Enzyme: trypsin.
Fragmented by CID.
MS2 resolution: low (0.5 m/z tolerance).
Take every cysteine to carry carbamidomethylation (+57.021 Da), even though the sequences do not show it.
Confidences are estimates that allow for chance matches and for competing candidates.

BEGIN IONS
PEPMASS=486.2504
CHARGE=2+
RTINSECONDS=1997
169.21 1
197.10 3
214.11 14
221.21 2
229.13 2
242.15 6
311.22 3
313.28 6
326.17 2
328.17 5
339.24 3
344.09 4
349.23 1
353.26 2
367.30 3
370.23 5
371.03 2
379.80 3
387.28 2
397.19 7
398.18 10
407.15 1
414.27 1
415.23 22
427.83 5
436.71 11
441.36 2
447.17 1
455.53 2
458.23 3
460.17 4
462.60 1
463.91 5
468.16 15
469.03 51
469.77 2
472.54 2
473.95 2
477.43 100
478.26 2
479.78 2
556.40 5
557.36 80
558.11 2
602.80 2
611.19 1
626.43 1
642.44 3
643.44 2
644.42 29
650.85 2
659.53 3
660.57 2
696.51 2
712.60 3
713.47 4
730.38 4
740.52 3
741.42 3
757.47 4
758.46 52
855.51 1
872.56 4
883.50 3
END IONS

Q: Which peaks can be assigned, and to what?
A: 242.15: y2, 313.28: y3, 557.36: y5, 644.42: y6, 758.46: y7, 379.80: y7++, 872.56: y8, 436.71: y8++, 214.11: b2, 328.17: b3, 415.23: b4, 730.38: b7, 197.10: b2-NH3, 311.22: b3-NH3, 397.19: b4-H2O, 398.18: b4-NH3, 477.43: prec-H2O++

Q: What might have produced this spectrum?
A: VNNSPFAGR[Label:13C(6)15N(4)]
Match probability: 99%